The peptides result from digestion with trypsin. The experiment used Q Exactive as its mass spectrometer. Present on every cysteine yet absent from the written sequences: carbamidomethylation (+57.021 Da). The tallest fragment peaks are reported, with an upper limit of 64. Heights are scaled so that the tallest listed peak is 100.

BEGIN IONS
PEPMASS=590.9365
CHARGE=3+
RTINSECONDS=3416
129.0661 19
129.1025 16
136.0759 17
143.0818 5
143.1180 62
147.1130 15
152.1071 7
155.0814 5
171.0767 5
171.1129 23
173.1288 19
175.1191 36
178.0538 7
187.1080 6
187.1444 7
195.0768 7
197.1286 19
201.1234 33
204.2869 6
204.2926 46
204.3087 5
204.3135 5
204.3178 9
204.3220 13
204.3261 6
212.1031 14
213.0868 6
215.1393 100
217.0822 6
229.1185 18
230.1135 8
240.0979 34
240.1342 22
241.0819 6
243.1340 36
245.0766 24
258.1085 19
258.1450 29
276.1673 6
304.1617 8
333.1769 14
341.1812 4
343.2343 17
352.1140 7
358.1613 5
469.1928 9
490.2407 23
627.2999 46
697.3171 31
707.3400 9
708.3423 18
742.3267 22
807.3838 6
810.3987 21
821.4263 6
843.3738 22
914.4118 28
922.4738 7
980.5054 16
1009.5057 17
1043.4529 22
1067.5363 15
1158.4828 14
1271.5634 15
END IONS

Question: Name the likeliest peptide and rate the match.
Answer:
  LEQEIDEATDHWER (confidence 99%)

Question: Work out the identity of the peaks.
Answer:
| m/z | ion |
|---|---|
| 175.1191 | y1 |
| 215.1393 | a2 |
| 243.1340 | b2 |
| 304.1617 | y2 |
| 358.1613 | internal-EID |
| 490.2407 | y3 |
| 627.2999 | y4 |
| 742.3267 | y5 |
| 843.3738 | y6 |
| 914.4118 | y7 |
| 1043.4529 | y8 |
| 1158.4828 | y9 |
| 1271.5634 | y10 |
Likely also present: ISGLIYEETR, charge 2, m/z 590.81; its peaks: b2 201.1234, b3 258.1450, y2 276.1673, y5 697.3171, y6 810.3987, y8 980.5054, y9 1067.5363